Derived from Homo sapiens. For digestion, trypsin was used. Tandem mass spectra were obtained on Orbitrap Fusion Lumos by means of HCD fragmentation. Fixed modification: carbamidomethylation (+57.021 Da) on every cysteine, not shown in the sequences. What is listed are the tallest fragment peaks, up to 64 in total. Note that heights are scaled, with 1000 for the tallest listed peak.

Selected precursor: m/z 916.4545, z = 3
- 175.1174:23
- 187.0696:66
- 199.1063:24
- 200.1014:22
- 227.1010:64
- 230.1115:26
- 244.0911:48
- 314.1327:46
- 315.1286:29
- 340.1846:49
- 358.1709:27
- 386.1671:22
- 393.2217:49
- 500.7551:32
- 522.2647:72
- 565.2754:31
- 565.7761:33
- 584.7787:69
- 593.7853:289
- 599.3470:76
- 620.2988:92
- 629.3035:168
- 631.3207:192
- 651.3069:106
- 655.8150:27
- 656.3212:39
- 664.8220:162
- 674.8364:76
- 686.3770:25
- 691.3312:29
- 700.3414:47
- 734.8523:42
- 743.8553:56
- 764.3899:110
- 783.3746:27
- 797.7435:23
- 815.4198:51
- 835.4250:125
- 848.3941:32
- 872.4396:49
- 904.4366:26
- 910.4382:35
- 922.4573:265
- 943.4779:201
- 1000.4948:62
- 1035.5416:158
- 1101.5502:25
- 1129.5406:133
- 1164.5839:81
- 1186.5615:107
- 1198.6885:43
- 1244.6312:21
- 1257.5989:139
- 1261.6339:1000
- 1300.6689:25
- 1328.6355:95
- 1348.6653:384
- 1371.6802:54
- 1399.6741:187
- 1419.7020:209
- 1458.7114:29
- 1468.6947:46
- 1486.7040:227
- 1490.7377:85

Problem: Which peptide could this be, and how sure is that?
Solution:
- RLSLESEGAGEGAAASPELSALEEAFR, 99%

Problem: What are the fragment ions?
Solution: [(175.1174, "y1"), (187.0696, "int(EG)"), (199.1063, "int(PE-CO)"), (200.1014, "int(GAA)"), (227.1010, "int(PE)"), (230.1115, "int(AAS)"), (244.0911, "int(GEG)"), (314.1327, "int(SPE)"), (315.1286, "int(EGAG)"), (340.1846, "int(PEL)"), (393.2217, "y3"), (500.7551, "b10^2"), (522.2647, "y4"), (565.2754, "b11^2"), (565.7761, "b11^2 13C"), (584.7787, "b12-H2O^2"), (593.7853, "b12^2"), (599.3470, "b5"), (620.2988, "b13-H2O^2"), (629.3035, "b13^2"), (631.3207, "y11^2"), (651.3069, "y5"), (655.8150, "b14-H2O^2"), (656.3212, "b14-H2O^2 13C"), (664.8220, "b14^2"), (674.8364, "y12^2"), (686.3770, "b6"), (691.3312, "b15-H2O^2"), (700.3414, "b15^2"), (734.8523, "b16-H2O^2"), (743.8553, "b16^2"), (764.3899, "y6"), (783.3746, "b17-H2O^2"), (815.4198, "b7"), (835.4250, "y7"), (848.3941, "b18-NH3^2"), (872.4396, "b8"), (910.4382, "prec-H2O^3"), (922.4573, "y8"), (943.4779, "b9"), (1000.4948, "b10"), (1035.5416, "y9"), (1101.5502, "a11"), (1129.5406, "b11"), (1164.5839, "y10"), (1186.5615, "b12"), (1257.5989, "b13"), (1261.6339, "y11"), (1328.6355, "b14"), (1348.6653, "y12"), (1371.6802, "a15"), (1399.6741, "b15"), (1419.7020, "y13"), (1458.7114, "a16"), (1468.6947, "b16-H2O"), (1486.7040, "b16"), (1490.7377, "y14")]

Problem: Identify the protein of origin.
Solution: Tubulin polymerization-promoting protein (TPPP, O94811), residues 30 to 56.

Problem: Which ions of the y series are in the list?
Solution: y1, y3, y4, y5, y6, y7, y8, y9, y10, y11, y12, y13 and y14.